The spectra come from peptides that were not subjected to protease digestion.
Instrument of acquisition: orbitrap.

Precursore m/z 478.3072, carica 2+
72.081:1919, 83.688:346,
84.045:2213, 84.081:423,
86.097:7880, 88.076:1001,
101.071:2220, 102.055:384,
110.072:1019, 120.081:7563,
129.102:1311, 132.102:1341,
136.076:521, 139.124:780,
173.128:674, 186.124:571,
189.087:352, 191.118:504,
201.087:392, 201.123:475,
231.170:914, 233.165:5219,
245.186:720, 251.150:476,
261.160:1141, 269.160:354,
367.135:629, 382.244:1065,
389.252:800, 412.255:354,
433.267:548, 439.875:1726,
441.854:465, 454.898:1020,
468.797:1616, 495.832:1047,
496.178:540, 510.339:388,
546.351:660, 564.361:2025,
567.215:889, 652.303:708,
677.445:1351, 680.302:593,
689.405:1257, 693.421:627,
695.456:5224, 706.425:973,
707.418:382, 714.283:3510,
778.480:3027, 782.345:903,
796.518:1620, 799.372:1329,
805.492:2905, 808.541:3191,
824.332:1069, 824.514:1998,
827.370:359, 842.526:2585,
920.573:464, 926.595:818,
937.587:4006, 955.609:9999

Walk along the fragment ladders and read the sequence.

The precursor sits at m/z 478.3072 with charge 2+, so the neutral mass is 954.600 Da.

From a start of water plus a proton (19.018), the y ions read from the C-terminal end:
y1 132.102: +113.084 = L/I
y2 245.186: +113.084 = L/I
y3 382.244: +137.058 = H
y4 510.339: +128.095 = K
y6 695.456: +185.117 = tentatively G + K, order unknown
y7 808.541: +113.085 = L/I
Delta (MH+ - last y): 147.07 = F

For the b series, read from the N-terminus and start from a proton (1.007):
b2 261.160: +260.153 = tentatively F + L/I, order unknown
b(n) 824.514: +563.354 = an unassigned stretch
Final b -> MH+ less water: 113.08 = L/I

Result: FL<185.117>KHLL, incomplete where a mass is shown. L stands for leucine or isoleucine, which have the same mass.

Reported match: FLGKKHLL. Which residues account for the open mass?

- GK: calculated 185.116, observed 185.117
Whole peptide: calculated 954.601 Da, measured 954.600.

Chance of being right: 0.99
Peaks accounted for: y1 132.102 | y2 245.186 | y3 382.244 | y4 510.339 | y6 695.456 | y7 808.541 | b2 261.160 | b7 824.514 | b6-H2O 693.421 | a2 233.165 | a7 796.518 | precursor 955.609 | imm(K-NH3) 84.081 | imm(L/I) 86.097 | imm(H) 110.072 | imm(F) 120.081